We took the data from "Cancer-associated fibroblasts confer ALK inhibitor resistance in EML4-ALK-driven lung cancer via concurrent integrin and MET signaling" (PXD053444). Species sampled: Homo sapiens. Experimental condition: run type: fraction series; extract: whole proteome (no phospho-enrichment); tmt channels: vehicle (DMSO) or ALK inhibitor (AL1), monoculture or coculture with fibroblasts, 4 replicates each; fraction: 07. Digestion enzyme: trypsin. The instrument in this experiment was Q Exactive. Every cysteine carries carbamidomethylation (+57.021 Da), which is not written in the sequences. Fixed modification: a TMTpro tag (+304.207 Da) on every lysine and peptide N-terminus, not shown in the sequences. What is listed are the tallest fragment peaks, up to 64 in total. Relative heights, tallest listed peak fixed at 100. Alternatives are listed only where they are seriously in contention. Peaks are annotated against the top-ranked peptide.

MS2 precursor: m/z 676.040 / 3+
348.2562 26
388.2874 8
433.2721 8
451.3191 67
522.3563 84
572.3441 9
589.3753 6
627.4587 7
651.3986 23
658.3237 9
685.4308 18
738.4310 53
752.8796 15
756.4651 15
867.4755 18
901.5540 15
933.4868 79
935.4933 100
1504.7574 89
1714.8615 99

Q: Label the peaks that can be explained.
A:
ion	m/z
b10	1504.7574
y2	522.3563
y1	451.3191
y4	738.4310
y3	651.3986
b3-NH3	685.4308
y5	867.4755
b4-NH3	756.4651
b10^2	752.8796
b5	901.5540
b2-NH3	572.3441
b1	433.2721
b2	589.3753

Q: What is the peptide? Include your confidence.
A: QRLAQEEESEAK
Est. probability: 0.99

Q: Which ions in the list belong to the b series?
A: b1, b2, b5 and b10.

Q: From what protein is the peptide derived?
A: Pescadillo homolog (PES1, O00541), residues 522 to 533.

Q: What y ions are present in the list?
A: y1, y2, y3, y4 and y5.